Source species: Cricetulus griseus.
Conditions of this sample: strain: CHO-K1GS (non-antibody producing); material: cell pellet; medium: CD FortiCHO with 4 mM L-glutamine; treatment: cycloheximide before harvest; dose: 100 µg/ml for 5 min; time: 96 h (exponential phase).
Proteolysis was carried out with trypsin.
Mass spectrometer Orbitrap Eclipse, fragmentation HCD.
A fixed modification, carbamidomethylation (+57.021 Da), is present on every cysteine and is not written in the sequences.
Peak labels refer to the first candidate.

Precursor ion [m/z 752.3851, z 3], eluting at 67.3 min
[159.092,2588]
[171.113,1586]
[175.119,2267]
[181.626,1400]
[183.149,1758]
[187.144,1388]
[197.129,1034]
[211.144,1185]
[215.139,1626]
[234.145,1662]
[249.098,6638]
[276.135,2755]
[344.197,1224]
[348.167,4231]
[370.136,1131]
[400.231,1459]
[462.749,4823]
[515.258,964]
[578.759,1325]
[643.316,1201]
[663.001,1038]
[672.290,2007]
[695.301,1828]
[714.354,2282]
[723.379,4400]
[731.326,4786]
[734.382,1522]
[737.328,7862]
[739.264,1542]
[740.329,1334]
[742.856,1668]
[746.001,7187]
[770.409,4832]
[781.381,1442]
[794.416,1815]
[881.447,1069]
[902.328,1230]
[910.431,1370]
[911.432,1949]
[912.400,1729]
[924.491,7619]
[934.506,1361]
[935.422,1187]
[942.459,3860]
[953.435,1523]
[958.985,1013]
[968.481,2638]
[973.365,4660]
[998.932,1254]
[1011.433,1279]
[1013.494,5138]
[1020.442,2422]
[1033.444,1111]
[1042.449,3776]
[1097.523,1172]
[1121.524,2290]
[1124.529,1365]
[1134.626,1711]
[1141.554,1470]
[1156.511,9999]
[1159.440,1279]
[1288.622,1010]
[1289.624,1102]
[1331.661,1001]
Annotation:
| m/z | ion |
|---|---|
| 175.119 | y1 |
| 370.136 | b5-H2O |
| 400.231 | y4 |
| 462.749 | y9++ |
| 515.258 | y5 |
| 643.316 | y6 |
| 714.354 | y7 |
| 924.491 | y9 |
| 934.506 | y20++ |
| 935.422 | b12-H2O |
| 953.435 | b12 |
| 1121.524 | b14 |
| 1134.626 | y11 |
| 1331.661 | b16 |
Peptide call: GDGGTPPAGTAAPAPLPLAQDAPGR
Match confidence: 90%
Mods: none | Error: -0.3 ppm | Share of listed intensity explained: 20% | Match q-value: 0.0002 | Protein: [histone H3]-lysine(9) N-methyltransferase (Ehmt2, A0A8C2MWS8) | Taxon: Cricetulus griseus | Residues the ladder does not order: G1-T5, P6-A12, P13-A14, P15-L16, P17-L18, A22-G24